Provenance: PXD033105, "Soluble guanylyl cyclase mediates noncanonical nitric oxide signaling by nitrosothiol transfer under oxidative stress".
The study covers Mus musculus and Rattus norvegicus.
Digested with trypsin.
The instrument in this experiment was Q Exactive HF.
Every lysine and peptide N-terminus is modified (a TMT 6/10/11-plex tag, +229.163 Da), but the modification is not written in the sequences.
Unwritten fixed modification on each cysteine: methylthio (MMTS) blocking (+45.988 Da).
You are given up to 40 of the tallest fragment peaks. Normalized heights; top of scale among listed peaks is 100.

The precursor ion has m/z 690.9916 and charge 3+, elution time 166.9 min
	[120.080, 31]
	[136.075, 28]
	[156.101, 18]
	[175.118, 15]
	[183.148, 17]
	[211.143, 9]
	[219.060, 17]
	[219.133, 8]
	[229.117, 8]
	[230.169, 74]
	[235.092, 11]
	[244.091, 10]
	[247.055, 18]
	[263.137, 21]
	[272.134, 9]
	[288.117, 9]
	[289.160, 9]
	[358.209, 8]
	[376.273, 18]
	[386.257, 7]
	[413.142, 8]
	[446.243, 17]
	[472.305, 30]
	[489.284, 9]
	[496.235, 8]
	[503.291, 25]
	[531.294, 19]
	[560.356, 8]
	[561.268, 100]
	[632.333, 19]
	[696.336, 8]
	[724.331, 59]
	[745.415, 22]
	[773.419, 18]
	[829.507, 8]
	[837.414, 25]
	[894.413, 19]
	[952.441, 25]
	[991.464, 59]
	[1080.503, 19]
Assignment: TDDYLDQPCLETINR
P(correct): 99%
Modifications: only the fixed ones
Calculated monoisotopic mass: 2069.9601 Da
Precursor error: -3.4 ppm
Explained intensity: 70%
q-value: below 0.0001
Order taken from the database: T1-D2, T12-I13
Peaks accounted for: y1 at 175.118 | y2 at 289.160 | y4 at 503.291 | y5 at 632.333 | y6 at 745.415 | y7 at 894.413 | y8 at 991.464 | y8^2+ at 496.235 | b2 at 446.243 | b3 at 561.268 | b4 at 724.331 | b5 at 837.414 | b6 at 952.441 | b7 at 1080.503 | y2-NH3 at 272.134 | a4 at 696.336 | int. PC-CO at 219.060 | int. LD at 229.117 | int. DQ at 244.091 | int. PC at 247.055 | immonium Y at 136.075 | tag ion at 230.169